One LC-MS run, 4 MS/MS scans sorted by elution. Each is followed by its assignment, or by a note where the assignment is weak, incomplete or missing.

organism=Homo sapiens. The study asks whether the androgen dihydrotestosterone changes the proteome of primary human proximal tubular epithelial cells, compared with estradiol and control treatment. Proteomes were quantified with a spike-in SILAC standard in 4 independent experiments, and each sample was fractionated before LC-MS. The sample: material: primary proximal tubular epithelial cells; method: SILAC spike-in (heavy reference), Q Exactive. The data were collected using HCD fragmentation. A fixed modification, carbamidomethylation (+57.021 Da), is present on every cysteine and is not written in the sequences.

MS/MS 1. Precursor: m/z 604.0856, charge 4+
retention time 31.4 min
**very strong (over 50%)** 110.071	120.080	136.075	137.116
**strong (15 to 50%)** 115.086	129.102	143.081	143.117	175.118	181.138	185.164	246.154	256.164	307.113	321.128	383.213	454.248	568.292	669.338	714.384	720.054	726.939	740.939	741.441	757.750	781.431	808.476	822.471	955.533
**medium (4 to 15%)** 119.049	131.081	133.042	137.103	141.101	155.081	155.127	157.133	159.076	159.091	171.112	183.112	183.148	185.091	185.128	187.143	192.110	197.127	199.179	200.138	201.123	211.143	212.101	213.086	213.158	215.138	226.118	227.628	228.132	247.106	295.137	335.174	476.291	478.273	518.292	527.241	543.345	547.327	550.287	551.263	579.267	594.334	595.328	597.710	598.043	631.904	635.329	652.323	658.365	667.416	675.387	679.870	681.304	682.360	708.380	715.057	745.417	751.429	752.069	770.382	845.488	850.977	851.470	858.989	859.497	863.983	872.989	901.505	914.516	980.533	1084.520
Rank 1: AALLTGRLPIRNGFYTTNAHAR
Probability correct: 99%
Other possibilities: n/a
Peaks accounted for: {"Imm-H": 110.07, "a(2)": 115.09, "Imm-F": 120.08, "internal-TG-CO": 131.08, "Imm-Y": 136.08, "b(2)": 143.08, "internal-AL-CO": 157.13, "internal-TG": 159.08, "y(1)": 175.12, "internal-LP-CO": 183.15, "internal-AL": 185.13, "internal-LT-CO": 187.14, "y(3)^2+": 192.11, "internal-LT-H2O": 197.13, "internal-LP": 211.14, "internal-LT": 215.14, "y(4)^2+": 227.63, "y(2)": 246.15, "b(3)": 256.16, "y(6)^2+": 335.17, "y(3)": 383.21, "y(4)": 454.25, "y(5)-NH3": 551.26, "y(5)": 568.29, "y(6)": 669.34, "y(18)^3+": 682.36, "y(19)^3+": 720.05, "b(14)^2+": 740.94, "b(14)^2+ iso1": 741.44, "y(20)^3+": 757.75, "y(7)": 770.38, "y(21)^3+": 781.43, "b(15)^2+": 822.47, "b(16)-H2O^2+": 863.98, "b(16)^2+": 872.99, "b(17)-H2O^2+": 914.52, "b(18)^2+": 980.53}

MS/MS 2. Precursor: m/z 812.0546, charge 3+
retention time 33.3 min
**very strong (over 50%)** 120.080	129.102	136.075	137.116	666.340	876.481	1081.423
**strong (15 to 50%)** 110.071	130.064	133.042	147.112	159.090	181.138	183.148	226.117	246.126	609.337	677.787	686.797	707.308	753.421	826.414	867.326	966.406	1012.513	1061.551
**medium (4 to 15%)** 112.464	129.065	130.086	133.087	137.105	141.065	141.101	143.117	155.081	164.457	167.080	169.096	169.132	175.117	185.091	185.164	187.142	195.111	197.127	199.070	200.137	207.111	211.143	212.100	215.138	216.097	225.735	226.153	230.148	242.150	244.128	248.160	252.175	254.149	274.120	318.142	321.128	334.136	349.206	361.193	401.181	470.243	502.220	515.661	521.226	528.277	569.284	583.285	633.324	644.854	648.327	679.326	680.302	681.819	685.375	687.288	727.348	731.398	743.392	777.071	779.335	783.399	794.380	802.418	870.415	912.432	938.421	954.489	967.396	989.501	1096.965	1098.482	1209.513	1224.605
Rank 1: RGFCWCVDKYGQPLPGYTTK via the M+1 peak
Probability correct: 90%
Other possibilities: n/a
Peaks accounted for: {"Imm-F": 120.08, "y(1)-H2O": 129.10, "y(1)-NH3": 130.09, "Imm-C(cam)": 133.04, "Imm-Y": 136.08, "y(1)": 147.11, "internal-PG": 155.08, "Imm-W": 159.09, "internal-PL-CO": 183.15, "internal-PL": 211.14, "internal-QP": 226.12, "y(2)-H2O": 230.15, "internal-DK": 244.13, "y(2)": 248.16, "internal-PGY": 318.14, "y(3)": 349.21, "b(3)": 361.19, "b(4)": 521.23, "internal-PLPGY": 528.28, "y(5)": 569.28, "y(6)-H2O": 648.33, "y(6)": 666.34, "b(10)-H2O^2+": 677.79, "b(10)^2+": 686.80, "b(5)": 707.31, "b(12)^2+": 779.34, "b(6)": 867.33, "y(8)": 876.48, "b(7)": 966.41, "y(10)": 1061.55, "b(8)": 1081.42, "b(9)": 1209.51, "y(11)": 1224.61}

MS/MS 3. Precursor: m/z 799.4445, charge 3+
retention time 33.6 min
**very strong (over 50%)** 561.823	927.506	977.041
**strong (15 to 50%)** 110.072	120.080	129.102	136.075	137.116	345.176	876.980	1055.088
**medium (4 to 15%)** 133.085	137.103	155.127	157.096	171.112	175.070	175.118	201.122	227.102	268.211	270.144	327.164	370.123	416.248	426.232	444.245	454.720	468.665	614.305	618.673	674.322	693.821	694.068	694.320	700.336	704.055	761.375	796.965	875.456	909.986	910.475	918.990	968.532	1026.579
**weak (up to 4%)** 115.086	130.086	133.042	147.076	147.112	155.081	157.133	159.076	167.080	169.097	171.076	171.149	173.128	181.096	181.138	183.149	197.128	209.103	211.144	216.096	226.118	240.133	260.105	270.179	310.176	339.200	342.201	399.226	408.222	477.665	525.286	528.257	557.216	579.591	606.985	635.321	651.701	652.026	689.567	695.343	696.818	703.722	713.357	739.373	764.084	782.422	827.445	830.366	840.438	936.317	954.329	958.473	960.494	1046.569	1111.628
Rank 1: SSLGVVTCGSVVKLLNTRHNVR
Probability correct: 90%
Other possibilities: n/a
Peaks accounted for: {"Imm-H": 110.07, "internal-GV-CO": 129.10, "Imm-C(cam)": 133.04, "a(2)": 147.08, "internal-GV": 157.10, "internal-LG": 171.11, "internal-SL-CO": 173.13, "b(2)": 175.07, "y(1)": 175.12, "internal-SL": 201.12, "internal-NT": 216.10, "b(3)-H2O": 270.14, "internal-LGV": 270.18, "b(4)-H2O": 327.16, "b(4)": 345.18, "a(5)": 416.25, "b(5)-H2O": 426.23, "b(5)": 444.25, "y(4)": 525.29, "y(9)^2+": 561.82, "y(19)^3+": 703.72, "y(19)^3+ iso1": 704.06, "y(14)^2+": 796.97, "y(15)^2+": 876.98, "y(16)-NH3^2+": 918.99, "y(16)^2+": 927.51, "y(17)-NH3^2+": 968.53, "y(17)^2+": 977.04, "y(18)^2+": 1026.58, "y(19)-NH3^2+": 1046.57, "y(19)^2+": 1055.09}

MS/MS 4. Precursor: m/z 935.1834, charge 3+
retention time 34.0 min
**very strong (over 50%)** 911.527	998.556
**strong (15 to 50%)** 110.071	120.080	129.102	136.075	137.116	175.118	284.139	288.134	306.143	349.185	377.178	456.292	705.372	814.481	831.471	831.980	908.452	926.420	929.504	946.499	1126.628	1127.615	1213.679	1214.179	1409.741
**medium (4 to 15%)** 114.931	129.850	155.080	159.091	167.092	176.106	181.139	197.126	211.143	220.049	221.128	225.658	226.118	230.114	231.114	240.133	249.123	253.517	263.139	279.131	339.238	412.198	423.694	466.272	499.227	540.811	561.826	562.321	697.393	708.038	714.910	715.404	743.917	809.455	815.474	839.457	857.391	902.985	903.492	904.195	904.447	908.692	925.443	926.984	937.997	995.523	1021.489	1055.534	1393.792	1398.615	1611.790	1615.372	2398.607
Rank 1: FTGAPLKVHKISN[+0.9840]PWQSPSGTLPALR
Probability correct: 70%
Other possibilities: FTGAPLKVHKISNPWQSPSGTLPALR via the M+1 peak, probability 25%
Peaks accounted for, assuming the first: {"Imm-H": 110.07, "Imm-F": 120.08, "Imm-W": 159.09, "y(1)": 175.12, "internal-PL": 211.14, "a(2)": 221.13, "internal-GAP": 226.12, "internal-TGA": 230.11, "b(2)-H2O": 231.11, "b(2)": 249.12, "internal-PW": 284.14, "b(3)-H2O": 288.13, "b(3)": 306.14, "internal-PLK": 339.24, "a(4)": 349.19, "b(4)": 377.18, "internal-PWQ": 412.20, "y(4)": 456.29, "internal-HKIS": 466.27, "internal-PWQS": 499.23, "b(7)-H2O": 697.39, "y(13)^2+": 705.37, "b(7)": 715.40, "b(8)": 814.48, "b(15)^2+": 839.46, "b(16)^2+": 903.49, "y(9)": 911.53, "y(17)^2+": 926.98, "p-NH3^3+": 929.50, "b(17)-H2O^2+": 938.00, "b(18)^2+": 995.52, "y(10)": 998.56, "y(11)": 1126.63, "y(22)^2+": 1214.18, "y(13)": 1409.74, "y(15)": 1611.79}